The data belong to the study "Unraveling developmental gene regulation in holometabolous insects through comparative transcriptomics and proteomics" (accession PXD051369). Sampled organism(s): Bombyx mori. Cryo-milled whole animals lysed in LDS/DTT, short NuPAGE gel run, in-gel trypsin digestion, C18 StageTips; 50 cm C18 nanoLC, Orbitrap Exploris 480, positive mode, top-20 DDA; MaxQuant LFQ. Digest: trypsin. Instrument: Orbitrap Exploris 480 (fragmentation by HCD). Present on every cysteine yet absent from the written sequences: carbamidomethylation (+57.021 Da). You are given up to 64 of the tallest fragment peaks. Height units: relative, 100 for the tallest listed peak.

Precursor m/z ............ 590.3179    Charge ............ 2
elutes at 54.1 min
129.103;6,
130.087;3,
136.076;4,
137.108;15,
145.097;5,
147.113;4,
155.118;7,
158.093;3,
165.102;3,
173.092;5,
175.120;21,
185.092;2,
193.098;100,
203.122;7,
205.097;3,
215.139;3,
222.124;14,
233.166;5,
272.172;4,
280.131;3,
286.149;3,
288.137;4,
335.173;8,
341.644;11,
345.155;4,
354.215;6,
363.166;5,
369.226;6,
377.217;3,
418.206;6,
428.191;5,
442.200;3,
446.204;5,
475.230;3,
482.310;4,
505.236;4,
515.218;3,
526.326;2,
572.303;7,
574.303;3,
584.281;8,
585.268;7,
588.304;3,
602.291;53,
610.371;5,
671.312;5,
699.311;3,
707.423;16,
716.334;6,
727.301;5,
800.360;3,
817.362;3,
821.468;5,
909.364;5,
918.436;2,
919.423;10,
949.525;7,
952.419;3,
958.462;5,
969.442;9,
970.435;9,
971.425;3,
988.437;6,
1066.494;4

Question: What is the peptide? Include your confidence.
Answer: {"VMGANPPLQPR": 0.99}

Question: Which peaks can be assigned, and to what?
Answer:
m/z 158.093: y1-NH3
m/z 175.120: y1
m/z 203.122: a2
m/z 272.172: y2
m/z 288.137: b3
m/z 354.215: y6++
m/z 610.371: y5
m/z 707.423: y6
m/z 821.468: y7
m/z 949.525: y9

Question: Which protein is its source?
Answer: PH domain-containing protein (A0A8R2AI55), residues 118 to 128.

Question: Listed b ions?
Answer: b3.